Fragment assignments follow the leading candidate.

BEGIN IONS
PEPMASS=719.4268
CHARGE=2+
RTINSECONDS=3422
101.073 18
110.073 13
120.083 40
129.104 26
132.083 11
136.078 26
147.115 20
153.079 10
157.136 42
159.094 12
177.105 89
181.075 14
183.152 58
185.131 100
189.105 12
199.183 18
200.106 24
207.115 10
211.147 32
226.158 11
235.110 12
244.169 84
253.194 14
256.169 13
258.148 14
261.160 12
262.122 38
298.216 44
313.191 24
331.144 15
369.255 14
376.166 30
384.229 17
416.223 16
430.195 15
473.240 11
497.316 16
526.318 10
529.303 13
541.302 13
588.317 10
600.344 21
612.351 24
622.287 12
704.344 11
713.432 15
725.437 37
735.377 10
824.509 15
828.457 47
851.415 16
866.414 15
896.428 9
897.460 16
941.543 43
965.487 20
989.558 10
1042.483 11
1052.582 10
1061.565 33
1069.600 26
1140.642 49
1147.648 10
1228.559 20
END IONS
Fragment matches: {"147.12": "y1 +K", "244.17": "y2 +P", "416.22": "y4 +GD", "529.30": "y5 +L", "600.34": "y6 +A", "713.43": "y7 +I", "828.46": "y8 +D", "941.54": "y9 +I", "1069.60": "y10 +Q", "1140.64": "y11 +A", "185.13": "b2 +IA", "298.22": "b3 +I", "369.26": "b4 +A", "497.32": "b5 +Q", "129.10": "y1-H2O", "226.16": "y2-H2O", "1052.58": "y10-NH3", "157.14": "a2", "256.17": "internal-AIA", "313.19": "internal-IAQ", "384.23": "internal-AIAQ", "101.07": "imm(Q)"}
Proposed peptides: {"IAIAQIDIALGDPK": 0.99}
Modifications: none
Formula: C65H112N16O20
Monoisotopic mass: 1436.8239 Da
Matched intensity: 45%
Cleavages seen: 11 of 13
Precursor neutral mass: 1436.839 Da

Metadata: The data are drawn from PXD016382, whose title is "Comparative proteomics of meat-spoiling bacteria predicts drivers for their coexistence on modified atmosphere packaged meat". Sample details: material: bacterial cells; medium: meat simulation medium; time: exponential growth phase. The digestion used trypsin. The fragmentation method was HCD, and the measurements were made on Q Exactive HF-X.